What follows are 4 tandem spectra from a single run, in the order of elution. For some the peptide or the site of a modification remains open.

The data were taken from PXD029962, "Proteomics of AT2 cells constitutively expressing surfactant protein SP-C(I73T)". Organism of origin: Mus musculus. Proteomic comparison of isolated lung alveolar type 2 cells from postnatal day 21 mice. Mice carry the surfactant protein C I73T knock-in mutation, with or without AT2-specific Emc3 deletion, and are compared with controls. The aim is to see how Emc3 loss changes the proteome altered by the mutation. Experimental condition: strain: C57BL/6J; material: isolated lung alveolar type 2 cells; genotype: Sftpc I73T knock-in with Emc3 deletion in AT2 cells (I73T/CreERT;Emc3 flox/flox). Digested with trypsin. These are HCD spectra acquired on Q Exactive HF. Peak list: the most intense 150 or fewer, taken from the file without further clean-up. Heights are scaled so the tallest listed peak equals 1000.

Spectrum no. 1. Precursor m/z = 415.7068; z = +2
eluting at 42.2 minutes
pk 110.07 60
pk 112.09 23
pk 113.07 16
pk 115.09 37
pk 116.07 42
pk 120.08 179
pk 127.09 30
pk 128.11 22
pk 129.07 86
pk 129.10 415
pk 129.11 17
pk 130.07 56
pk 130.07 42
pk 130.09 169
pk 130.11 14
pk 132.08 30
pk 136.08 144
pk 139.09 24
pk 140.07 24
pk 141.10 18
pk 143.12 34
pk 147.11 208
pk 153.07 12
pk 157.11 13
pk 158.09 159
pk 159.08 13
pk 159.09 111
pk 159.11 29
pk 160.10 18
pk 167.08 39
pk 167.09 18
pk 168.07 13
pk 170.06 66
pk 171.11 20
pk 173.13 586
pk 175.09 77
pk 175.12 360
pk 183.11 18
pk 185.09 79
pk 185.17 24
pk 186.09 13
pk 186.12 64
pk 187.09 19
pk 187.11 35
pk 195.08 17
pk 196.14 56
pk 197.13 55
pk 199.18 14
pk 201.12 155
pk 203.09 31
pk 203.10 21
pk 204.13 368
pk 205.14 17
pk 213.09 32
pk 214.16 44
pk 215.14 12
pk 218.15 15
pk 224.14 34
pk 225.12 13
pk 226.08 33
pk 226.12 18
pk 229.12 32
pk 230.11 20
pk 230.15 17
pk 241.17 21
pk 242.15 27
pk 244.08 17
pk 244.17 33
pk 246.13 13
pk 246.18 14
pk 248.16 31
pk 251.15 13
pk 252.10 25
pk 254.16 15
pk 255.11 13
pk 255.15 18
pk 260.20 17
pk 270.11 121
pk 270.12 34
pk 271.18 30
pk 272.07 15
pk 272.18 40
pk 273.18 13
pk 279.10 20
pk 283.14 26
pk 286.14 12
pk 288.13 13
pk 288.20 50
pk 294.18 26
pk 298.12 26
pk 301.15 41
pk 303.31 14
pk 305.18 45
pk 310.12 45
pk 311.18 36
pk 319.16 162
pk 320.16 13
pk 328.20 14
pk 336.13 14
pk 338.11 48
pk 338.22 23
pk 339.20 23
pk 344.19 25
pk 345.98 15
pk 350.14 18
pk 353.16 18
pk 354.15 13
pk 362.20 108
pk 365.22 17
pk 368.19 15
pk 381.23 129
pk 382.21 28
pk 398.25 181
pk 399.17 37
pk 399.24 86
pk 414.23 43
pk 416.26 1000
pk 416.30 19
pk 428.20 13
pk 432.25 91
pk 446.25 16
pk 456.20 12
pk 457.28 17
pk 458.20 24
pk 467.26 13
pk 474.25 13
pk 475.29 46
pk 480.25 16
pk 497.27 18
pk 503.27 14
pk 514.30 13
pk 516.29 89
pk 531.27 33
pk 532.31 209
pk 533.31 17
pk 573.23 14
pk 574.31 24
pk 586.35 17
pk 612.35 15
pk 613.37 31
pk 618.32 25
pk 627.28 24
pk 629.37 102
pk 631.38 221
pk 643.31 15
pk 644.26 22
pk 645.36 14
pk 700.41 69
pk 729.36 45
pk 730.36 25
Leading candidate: T[-18.0106]EWLDGK (tentative) or TE[-18.0106]WLDGK (doubtful)
Organism: Mus musculus
Annotation under the best match: 129.10 is y1-H2O, 130.09 is y1-NH3, 147.11 is y1, 159.09 is Imm-W, 160.10 is Imm-W 13C, 185.09 is a2, 186.12 is y2-H2O, 187.11 is y2-NH3, 195.08 is b2-H2O, 204.13 is y2, 205.14 is y2 13C, 213.09 is b2, 286.14 is internal LDG, 301.15 is y3-H2O, 319.16 is y3, 320.16 is y3 13C, 399.17 is b3, 414.23 is y4-H2O, 432.25 is y4, 618.32 is y5, 627.28 is b5, 729.36 is y6-H2O, 730.36 is y6-H2O 13C

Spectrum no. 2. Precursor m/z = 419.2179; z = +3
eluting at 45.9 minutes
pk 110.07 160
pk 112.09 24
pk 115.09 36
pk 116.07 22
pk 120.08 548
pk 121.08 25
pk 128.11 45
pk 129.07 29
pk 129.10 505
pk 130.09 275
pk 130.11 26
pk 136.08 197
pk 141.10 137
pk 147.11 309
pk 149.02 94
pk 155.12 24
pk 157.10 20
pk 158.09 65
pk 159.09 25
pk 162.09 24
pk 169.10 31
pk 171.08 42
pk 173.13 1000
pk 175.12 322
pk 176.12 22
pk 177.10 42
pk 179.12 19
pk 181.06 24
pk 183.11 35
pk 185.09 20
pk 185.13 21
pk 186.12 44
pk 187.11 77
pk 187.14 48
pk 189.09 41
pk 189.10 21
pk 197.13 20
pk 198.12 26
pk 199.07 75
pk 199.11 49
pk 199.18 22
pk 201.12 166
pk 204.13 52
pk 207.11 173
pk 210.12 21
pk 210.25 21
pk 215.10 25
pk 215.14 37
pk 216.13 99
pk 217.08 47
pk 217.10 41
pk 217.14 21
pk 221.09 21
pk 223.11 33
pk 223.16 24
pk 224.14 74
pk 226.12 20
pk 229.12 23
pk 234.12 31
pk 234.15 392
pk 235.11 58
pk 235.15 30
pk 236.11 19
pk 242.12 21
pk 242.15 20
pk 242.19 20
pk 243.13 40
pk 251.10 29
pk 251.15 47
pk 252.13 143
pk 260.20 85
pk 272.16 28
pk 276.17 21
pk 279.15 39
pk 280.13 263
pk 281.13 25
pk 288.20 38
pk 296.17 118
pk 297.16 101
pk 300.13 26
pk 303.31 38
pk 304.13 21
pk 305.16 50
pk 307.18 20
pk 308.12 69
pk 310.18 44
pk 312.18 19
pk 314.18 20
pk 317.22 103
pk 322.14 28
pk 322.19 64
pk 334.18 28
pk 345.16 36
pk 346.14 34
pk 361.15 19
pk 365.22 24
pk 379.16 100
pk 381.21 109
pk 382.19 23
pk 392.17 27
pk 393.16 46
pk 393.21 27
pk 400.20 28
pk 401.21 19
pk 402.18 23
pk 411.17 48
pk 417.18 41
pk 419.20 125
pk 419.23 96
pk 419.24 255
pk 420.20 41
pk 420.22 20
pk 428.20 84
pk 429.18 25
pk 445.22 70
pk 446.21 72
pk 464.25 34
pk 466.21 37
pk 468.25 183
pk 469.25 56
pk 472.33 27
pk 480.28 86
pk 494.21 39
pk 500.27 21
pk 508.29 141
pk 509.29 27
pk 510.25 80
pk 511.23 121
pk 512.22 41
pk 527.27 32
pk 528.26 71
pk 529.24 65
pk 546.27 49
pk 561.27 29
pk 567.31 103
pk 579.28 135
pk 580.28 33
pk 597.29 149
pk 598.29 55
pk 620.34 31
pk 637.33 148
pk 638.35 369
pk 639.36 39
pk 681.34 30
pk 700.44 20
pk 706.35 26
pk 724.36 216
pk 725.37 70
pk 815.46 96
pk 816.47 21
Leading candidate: QK[+57.0215]MTLESFSK (tentative) or [+57.0215]-QKMTLESFSK (doubtful)
Annotation under the best match: 120.08 is Imm-F, 121.08 is Imm-F 13C, 129.10 is y1-H2O, 130.09 is y1-NH3, 130.11 is y1-H2O 13C, 147.11 is y1, 216.13 is y2-H2O, 217.14 is y2-H2O 13C, 234.15 is y2, 235.15 is y2 13C, 296.17 is b2-H2O, 297.16 is b2-NH3, 304.13 is internal SFS-H2O, 314.18 is b2, 322.14 is internal SFS, 381.21 is y3, 428.20 is b3-NH3, 445.22 is b3, 468.25 is y4, 469.25 is y4 13C, 528.26 is b4-H2O, 529.24 is b4-NH3, 546.27 is b4, 579.28 is y5-H2O, 580.28 is y5-H2O 13C, 597.29 is y5, 598.29 is y5 13C

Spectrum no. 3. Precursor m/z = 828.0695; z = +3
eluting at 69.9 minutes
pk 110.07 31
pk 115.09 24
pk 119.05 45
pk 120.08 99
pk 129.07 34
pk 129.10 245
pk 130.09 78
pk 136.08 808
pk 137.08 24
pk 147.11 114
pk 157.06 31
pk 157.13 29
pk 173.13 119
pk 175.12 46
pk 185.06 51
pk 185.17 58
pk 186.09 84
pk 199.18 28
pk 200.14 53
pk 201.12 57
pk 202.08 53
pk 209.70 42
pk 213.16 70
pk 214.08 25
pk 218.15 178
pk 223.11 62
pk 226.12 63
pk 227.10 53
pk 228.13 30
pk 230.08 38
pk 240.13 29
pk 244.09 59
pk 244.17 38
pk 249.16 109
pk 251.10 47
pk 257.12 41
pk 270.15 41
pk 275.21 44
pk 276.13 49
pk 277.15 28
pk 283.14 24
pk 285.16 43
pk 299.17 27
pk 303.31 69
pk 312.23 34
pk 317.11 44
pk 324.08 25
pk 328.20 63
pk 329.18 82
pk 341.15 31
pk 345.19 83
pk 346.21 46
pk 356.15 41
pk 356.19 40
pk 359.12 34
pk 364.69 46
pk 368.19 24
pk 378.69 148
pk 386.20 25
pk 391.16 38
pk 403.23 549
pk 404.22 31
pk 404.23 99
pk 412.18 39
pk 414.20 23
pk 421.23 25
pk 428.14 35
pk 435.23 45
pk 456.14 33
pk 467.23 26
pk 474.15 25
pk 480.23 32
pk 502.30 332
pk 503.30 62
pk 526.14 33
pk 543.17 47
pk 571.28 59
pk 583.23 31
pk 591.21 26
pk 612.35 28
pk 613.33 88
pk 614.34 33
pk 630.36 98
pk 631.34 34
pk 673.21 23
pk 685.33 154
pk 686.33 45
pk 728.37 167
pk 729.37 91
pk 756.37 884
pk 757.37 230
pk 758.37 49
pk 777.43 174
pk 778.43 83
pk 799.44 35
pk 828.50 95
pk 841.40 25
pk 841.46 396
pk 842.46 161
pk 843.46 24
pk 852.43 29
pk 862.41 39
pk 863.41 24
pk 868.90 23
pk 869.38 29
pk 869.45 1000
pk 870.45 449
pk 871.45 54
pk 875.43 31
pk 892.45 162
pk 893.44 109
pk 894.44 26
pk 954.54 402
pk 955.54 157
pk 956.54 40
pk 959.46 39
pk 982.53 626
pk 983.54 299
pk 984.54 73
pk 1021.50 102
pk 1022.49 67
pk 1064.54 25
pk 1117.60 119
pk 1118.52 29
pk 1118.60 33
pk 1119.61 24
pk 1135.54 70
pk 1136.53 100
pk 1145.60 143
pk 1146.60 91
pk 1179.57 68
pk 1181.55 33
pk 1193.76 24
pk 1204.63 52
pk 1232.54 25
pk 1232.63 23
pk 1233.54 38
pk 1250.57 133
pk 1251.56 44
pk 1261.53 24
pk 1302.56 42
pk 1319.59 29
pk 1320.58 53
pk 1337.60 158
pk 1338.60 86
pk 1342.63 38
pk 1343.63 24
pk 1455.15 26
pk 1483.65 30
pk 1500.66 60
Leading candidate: TSRPENAIIYSN[+0.9840]NEDFQVGQAK (tentative) or TSRPENAIIYSNN[+0.9840]EDFQVGQAK (tentative)
Organism: Mus musculus
Annotation under the best match: 120.08 is Imm-F, 129.10 is y1-H2O, 130.09 is y1-NH3, 136.08 is Imm-Y, 137.08 is Imm-Y 13C, 147.11 is y1, 186.09 is internal NA, 200.14 is y2-H2O, 201.12 is y2-NH3, 202.08 is internal N[+0.9840]N-CO, 218.15 is y2, 223.11 is internal YS-CO, 227.10 is internal PE, 228.13 is internal QV, 230.08 is internal N[+0.9840]N, 244.09 is internal EN, 249.16 is internal IY-CO, 251.10 is internal YS, 257.12 is internal GQA, 276.13 is internal FQ, 277.15 is internal IY, 285.16 is internal QVG, 299.17 is internal NAI, 317.11 is internal SN[+0.9840]N, 328.20 is y3-H2O, 329.18 is y3-NH3, 341.15 is internal PEN, 345.19 is b3, 346.21 is y3, 356.19 is internal VGQA, 359.12 is internal N[+0.9840]NE, 378.69 is b7(2+), 386.20 is y4-NH3, 391.16 is internal DFQ, 403.23 is y4, 404.23 is y4 13C, 412.18 is internal PENA, 435.23 is b8(2+), 474.15 is internal N[+0.9840]NED, 502.30 is y5, 503.30 is y5 13C, 571.28 is b5, 613.33 is y6-NH3, 614.34 is y6-NH3 13C, 630.36 is y6, 685.33 is b6, 686.33 is b6 13C, 728.37 is a7, 729.37 is a7 13C, 756.37 is b7, 757.37 is b7 13C, 758.37 is b7 13C2, 777.43 is y7, 778.43 is y7 13C, 841.46 is a8, 842.46 is a8 13C, 843.46 is a8 13C2, 852.43 is b8-NH3, 869.45 is b8, 870.45 is b8 13C, 871.45 is b8 13C2, 875.43 is y8-NH3, 892.45 is y8, 954.54 is a9, 955.54 is a9 13C, 956.54 is a9 13C2, 982.53 is b9, 983.54 is b9 13C, 984.54 is b9 13C2, 1021.50 is y9, 1117.60 is a10, 1118.52 is y10-NH3, 1118.60 is a10 13C, 1119.61 is a10 13C2, 1135.54 is y10, 1145.60 is b10, 1146.60 is b10 13C, 1204.63 is a11, 1232.63 is b11, 1233.54 is y11-NH3, 1250.57 is y11, 1251.56 is y11 13C, 1319.59 is y12-H2O, 1320.58 is y12-NH3, 1337.60 is y12, 1338.60 is y12 13C, 1500.66 is y13

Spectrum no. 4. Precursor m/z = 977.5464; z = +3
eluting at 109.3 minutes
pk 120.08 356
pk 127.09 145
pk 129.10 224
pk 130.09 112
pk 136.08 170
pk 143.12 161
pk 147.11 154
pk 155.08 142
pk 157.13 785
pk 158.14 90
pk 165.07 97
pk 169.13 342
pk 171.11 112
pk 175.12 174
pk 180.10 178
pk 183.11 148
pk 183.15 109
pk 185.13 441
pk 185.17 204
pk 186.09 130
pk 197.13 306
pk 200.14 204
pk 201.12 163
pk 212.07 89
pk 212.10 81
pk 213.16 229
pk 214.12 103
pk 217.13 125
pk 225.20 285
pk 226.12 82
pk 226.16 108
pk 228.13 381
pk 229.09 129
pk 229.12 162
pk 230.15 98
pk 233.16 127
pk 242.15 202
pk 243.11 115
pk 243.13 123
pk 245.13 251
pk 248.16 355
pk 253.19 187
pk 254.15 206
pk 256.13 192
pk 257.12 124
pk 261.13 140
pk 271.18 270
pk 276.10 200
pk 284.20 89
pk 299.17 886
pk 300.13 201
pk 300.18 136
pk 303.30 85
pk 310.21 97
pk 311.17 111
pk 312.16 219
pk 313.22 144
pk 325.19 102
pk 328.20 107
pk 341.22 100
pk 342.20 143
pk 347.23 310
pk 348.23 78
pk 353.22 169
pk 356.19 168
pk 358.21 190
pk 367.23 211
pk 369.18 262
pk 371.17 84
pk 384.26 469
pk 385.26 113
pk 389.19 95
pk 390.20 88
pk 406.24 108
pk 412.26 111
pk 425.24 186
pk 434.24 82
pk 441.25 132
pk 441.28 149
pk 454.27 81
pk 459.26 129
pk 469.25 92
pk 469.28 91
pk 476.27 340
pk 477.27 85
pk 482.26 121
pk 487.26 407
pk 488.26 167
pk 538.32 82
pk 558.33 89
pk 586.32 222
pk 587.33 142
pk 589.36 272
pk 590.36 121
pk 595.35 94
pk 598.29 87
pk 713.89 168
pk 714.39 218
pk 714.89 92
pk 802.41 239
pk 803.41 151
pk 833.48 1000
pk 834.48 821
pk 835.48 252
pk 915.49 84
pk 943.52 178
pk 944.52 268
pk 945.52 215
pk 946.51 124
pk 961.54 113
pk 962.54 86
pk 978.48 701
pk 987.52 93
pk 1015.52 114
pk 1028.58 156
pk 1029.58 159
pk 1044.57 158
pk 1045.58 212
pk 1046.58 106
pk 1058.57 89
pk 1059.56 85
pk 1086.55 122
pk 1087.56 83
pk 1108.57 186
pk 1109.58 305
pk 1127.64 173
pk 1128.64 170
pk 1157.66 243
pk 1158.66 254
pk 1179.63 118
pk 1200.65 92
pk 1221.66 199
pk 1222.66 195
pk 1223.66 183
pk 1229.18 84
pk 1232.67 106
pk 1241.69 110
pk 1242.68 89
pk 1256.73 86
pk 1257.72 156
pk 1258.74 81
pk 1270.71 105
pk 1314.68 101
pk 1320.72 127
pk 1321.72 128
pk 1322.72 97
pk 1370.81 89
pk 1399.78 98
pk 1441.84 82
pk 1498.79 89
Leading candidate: ALGGIGPVDLLVNNAALVIM[+15.9949]QPFLEVTK and a sodium ion in place of a proton (+21.982 Da), position not fixed by the fragments (fairly confident)
Organism: Mus musculus
Annotation: 120.08 is Imm-F, 129.10 is y1-H2O, 130.09 is y1-NH3, 147.11 is y1, 157.13 is a2, 158.14 is a2 13C, 185.13 is b2, 228.13 is internal LGG, 230.15 is y2-H2O, 242.15 is b3, 248.16 is y2, 254.15 is internal GPV, 257.12 is internal NAA, 271.18 is a4, 284.20 is internal ALV, 299.17 is b4, 300.13 is internal NNA, 300.18 is b4 13C, 325.19 is internal GIGP, 341.22 is internal LGGI, 342.20 is internal LEV, 347.23 is y3, 348.23 is y3 13C, 358.21 is internal PFL, 367.23 is internal IGPV, 371.17 is internal NNAA, 384.26 is a5, 385.26 is a5 13C, 389.19 is internal IM[+15.9949]Q, 390.20 is internal FLE, 412.26 is b5, 441.25 is internal LVNN, 441.28 is a6, 469.28 is b6, 476.27 is y4, 477.27 is y4 13C, 487.26 is internal PFLE, 488.26 is internal VIM[+15.9949]Q, 586.32 is internal PFLEV, 587.33 is internal PFLEV 13C, 589.36 is y5, 590.36 is y5 13C, 802.41 is b9, 803.41 is b9 13C, 833.48 is y7, 834.48 is y7 13C, 835.48 is y7 13C2, 915.49 is b10, 943.52 is y8-H2O, 944.52 is y8-NH3, 945.52 is y8-NH3 13C, 961.54 is y8, 962.54 is y8 13C, 1028.58 is b11, 1029.58 is b11 13C, 1044.57 is y9-CH4SO, 1108.57 is y9, 1127.64 is b12, 1128.64 is b12 13C, 1157.66 is y10-CH4SO, 1158.66 is y10-CH4SO 13C, 1221.66 is y10, 1222.66 is y10 13C, 1223.66 is y10 13C2, 1241.69 is b13, 1256.73 is y11-CH4SO, 1320.72 is y11, 1321.72 is y11 13C, 1322.72 is y11 13C2